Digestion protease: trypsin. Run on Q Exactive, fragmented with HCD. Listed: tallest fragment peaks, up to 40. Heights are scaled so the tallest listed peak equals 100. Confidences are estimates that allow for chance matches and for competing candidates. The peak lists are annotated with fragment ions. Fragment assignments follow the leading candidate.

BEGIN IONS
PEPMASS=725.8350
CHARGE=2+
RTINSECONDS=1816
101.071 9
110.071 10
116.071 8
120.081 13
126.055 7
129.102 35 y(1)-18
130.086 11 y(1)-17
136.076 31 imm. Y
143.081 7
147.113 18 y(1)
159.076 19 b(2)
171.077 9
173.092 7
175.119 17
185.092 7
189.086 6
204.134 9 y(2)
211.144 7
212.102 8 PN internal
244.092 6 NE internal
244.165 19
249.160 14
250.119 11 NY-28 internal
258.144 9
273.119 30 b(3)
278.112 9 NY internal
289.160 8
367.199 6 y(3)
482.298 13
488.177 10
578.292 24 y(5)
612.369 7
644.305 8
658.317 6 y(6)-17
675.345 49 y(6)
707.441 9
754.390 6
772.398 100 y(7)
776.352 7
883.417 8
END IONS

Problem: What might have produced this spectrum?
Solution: TGNYNEPPPNYGK
Assignment confidence: 99%

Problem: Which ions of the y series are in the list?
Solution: y1, y2, y3, y5, y6 and y7.

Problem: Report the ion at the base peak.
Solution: The peak at m/z 772.398 comes from y(7), that is, the last 7 residues (PPPNYGK), charge 1+.

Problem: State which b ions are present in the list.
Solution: b2 and b3.

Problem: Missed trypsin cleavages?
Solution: No missed cleavages.